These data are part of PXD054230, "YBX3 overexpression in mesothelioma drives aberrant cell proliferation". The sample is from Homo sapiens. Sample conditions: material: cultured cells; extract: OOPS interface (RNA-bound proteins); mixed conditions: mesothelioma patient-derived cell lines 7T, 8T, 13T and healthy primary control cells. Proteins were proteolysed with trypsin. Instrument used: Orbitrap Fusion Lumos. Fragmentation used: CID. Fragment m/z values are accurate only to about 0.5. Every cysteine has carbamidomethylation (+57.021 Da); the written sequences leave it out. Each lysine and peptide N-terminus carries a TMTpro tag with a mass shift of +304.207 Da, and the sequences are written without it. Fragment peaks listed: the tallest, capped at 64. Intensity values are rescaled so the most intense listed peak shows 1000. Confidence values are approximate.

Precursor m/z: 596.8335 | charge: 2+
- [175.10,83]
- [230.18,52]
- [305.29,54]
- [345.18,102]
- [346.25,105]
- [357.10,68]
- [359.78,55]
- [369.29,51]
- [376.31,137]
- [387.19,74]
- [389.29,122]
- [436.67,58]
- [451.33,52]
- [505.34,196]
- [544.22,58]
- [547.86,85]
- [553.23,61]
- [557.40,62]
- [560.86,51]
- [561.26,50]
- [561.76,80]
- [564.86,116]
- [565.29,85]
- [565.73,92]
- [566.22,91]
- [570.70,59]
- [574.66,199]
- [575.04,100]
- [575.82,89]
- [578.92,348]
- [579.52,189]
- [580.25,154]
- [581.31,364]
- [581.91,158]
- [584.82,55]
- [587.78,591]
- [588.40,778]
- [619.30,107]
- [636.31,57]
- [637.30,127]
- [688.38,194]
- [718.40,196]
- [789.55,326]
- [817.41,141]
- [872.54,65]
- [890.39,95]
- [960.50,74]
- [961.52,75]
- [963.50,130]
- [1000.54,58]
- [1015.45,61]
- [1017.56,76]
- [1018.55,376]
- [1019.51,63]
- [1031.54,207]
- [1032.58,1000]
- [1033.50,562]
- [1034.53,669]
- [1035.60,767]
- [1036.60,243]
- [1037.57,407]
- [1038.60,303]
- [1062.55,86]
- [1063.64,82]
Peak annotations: 587.78: parent-H2O++, 1018.55: b7+, 789.55: b5+, 718.40: b4+, 505.34: b2+, 688.38: y6+, 817.41: y7+, 376.31: b1+, 619.30: b3+, 345.18: y6++, 890.39: b6+, 175.10: y1+, 387.19: y3-NH3+, 872.54: b6-H2O+, 1019.51: b7+ M+1, 557.40: y5-NH3+, 1000.54: b7-H2O+
Candidate: AENVATQR
Probability: 0.99
Modified residues: only the fixed ones
Molecular formula: C43[13C]7H86N14[15N]2O17
Theoretical neutral mass: 1191.6532 Da
Mass error: -0.7 ppm
Backbone bonds with an ion: 7 of 7
Protein: Zinc finger protein 106 (ZNF106, Q9H2Y7)
Location: 927-934
Neutral mass: 1191.652 Da
Stretches of unproven order: none